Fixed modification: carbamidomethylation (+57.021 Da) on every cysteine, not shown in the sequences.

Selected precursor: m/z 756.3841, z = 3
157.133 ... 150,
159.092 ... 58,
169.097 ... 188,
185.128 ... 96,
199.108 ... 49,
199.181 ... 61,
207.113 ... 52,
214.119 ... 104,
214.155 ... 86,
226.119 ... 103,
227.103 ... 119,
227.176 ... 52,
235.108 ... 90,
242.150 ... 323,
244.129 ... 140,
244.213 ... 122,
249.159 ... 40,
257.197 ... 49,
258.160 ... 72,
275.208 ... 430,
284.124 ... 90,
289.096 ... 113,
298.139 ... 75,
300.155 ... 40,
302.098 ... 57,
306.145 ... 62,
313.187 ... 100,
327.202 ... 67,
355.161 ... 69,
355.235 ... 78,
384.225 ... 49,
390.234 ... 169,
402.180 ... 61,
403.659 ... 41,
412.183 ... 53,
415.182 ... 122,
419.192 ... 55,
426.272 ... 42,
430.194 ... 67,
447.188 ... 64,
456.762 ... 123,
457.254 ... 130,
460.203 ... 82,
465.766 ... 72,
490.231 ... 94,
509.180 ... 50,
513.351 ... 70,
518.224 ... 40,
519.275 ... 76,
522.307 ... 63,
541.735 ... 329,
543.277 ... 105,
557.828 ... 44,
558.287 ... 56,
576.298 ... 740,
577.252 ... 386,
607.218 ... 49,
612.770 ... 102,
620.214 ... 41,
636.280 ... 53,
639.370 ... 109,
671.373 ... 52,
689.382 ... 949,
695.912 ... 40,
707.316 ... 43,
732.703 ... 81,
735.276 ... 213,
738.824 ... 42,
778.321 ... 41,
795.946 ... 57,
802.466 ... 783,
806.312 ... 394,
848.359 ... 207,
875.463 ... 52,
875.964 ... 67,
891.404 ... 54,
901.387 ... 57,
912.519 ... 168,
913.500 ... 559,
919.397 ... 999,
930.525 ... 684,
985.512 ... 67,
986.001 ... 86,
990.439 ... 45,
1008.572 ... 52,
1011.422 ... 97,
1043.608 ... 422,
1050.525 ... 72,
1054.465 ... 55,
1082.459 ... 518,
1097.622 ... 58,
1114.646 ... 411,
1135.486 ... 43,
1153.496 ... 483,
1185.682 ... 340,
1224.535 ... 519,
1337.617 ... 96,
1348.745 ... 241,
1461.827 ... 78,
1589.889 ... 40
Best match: PAEGYCGALYAAIQILGEDKK - 45%; or APEGYCGALYAAIQILGEDKK - 30%; or something else - 25%
The peaks leave doubt about the order of one residue pair.
Peaks accounted for for the first candidate: 157.133 [int. AL-CO], 169.097 [b2], 185.128 [int. AL], 199.181 [int. IL-CO], 207.113 [int. YA-CO], 214.155 [int. IQ-CO], 227.176 [int. IL], 235.108 [int. YA], 242.150 [int. IQ], 244.129 [int. DK], 257.197 [y2-H2O], 275.208 [y2], 289.096 [int. CGA], 298.139 [b3], 300.155 [int. LGE], 302.098 [int. GED], 306.145 [int. YAA], 313.187 [int. AIQ], 355.161 [b4], 355.235 [int. IQI], 384.225 [int. AAIQ], 390.234 [y3], 402.180 [int. CGAL], 415.182 [int. LGED], 426.272 [int. AIQI], 430.194 [int. GEDK], 456.762 [y8-H2O^2], 457.254 [y8-NH3^2], 465.766 [y8^2], 490.231 [a5], 518.224 [b5], 519.275 [y4], 522.307 [y9^2], 557.828 [y10^2], 558.287 [y5-H2O], 576.298 [y5], 671.373 [y6-H2O], 689.382 [y6], 735.276 [b7], 778.321 [a8], 802.466 [y7], 806.312 [b8], 875.463 [y16^2], 875.964 [y16^2 iso1], 891.404 [a9], 901.387 [b9-H2O], 912.519 [y8-H2O], 913.500 [y8-NH3], 919.397 [b9], 930.525 [y8], 985.512 [y18^2], 1043.608 [y9], 1054.465 [a10], 1082.459 [b10], 1097.622 [y10-NH3], 1114.646 [y10], 1135.486 [b11-H2O], 1153.496 [b11], 1185.682 [y11], 1224.535 [b12], 1337.617 [b13], 1348.745 [y12], 1461.827 [y13], 1589.889 [y15]

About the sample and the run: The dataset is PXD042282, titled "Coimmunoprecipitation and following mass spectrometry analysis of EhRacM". The sample was sourced from Entamoeba histolytica HM-1:IMSS. Recorded for this sample: strain: HM-1:IMSS; material: trophozoites; genotype: HA-EhRacM overexpression; treatment: DSP crosslinking; medium: BIS medium; extract: anti-HA co-immunoprecipitation eluate. Enzyme used for proteolysis: trypsin. Acquired on Orbitrap Fusion Lumos.